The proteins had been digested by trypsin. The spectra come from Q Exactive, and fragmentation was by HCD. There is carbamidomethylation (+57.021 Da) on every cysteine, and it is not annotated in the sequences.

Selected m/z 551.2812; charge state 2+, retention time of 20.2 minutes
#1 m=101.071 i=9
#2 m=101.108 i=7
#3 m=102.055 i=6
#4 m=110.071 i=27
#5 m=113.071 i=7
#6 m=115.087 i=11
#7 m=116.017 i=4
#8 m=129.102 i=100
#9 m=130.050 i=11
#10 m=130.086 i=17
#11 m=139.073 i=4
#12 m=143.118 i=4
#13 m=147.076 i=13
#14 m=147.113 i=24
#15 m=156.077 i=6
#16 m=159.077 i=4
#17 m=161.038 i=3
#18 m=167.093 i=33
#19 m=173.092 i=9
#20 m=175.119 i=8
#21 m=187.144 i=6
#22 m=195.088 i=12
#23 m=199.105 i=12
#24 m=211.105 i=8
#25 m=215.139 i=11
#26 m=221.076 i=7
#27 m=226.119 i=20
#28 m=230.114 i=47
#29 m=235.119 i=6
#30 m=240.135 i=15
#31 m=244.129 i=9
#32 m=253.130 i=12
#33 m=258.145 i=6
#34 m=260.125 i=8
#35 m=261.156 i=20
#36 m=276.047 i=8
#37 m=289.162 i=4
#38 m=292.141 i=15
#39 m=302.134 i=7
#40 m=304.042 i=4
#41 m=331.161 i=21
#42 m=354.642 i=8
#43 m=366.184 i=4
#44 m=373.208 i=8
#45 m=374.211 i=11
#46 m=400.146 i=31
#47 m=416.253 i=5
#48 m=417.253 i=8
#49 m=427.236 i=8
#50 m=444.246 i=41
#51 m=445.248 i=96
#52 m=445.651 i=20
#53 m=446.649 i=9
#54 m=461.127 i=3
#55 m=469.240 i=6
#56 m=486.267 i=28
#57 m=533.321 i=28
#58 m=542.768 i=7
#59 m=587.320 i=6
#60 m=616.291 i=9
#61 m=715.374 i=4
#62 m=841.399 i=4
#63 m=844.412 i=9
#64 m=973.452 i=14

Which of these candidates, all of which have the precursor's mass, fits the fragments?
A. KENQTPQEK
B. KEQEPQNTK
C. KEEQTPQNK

Select C (KEEQTPQNK). How many b and y ions does each candidate match? 4 for A, 5 for B and 10 for C.

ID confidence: 0.99
Annotation:
147.113: y1 +K
261.156: y2 +N
486.267: y4 +PQ
587.320: y5 +T
715.374: y6 +Q
844.412: y7 +E
973.452: y8 +E
258.145: b2 +KE
616.291: b5 +EQT
841.399: b7 +PQ
129.102: y1-H2O
130.086: y1-NH3
244.129: y2-NH3
469.240: y4-NH3
240.135: b2-H2O
101.108: a1
542.768: precursor-NH3^2
101.071: imm. Q
102.055: imm. E